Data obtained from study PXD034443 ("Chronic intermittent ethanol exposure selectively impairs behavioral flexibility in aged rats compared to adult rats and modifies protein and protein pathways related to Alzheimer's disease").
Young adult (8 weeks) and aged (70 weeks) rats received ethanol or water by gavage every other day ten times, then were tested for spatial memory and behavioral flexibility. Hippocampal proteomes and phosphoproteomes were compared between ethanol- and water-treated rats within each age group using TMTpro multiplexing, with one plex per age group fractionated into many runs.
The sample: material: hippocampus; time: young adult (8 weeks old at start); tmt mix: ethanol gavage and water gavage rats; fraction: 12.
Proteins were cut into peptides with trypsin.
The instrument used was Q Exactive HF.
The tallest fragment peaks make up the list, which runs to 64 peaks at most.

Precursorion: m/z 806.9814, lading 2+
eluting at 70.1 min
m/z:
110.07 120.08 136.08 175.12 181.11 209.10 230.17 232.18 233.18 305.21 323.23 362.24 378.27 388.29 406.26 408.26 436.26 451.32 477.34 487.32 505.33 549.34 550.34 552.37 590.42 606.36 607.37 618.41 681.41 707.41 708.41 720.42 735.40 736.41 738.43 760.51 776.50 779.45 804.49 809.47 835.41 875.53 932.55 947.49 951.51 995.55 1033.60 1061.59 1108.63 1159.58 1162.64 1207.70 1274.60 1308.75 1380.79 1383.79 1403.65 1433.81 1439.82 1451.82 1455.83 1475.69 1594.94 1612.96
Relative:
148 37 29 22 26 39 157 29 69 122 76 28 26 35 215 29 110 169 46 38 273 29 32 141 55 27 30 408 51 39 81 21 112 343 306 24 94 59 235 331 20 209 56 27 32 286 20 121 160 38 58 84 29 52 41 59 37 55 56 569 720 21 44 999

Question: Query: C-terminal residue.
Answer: K, lysine.

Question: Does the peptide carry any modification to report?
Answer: Yes, the peptide has a TMTpro tag on the N-terminus and a TMTpro tag on K9.

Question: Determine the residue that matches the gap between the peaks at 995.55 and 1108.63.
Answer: The gap equals 113.08 and corresponds to leucine or isoleucine (L/I), which has a residue mass of 113.08.

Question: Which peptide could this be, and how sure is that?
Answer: [+304.2071]-TVLWAGETK[+304.2071]
Estimated confidence: secure
Also possible: none close

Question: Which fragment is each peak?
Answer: cleaved tag 305.21, a1 378.27, b1 406.26, y1 451.32, a2 477.34, b2-H2O 487.32, b2 505.33, y2 552.37, a3 590.42, b3 618.41, y3 681.41, y4-H2O 720.42, y4 738.43, a4 776.50, b4 804.49, y5 809.47, b5 875.53, b6 932.55, y6 995.55, a7 1033.60, b7 1061.59, y7 1108.63, b8 1162.64, y8 1207.70, p 1612.96

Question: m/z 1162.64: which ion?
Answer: m/z 1162.64 corresponds to b8, i.e. the first 8 residues (TVLWAGET), charge 1+.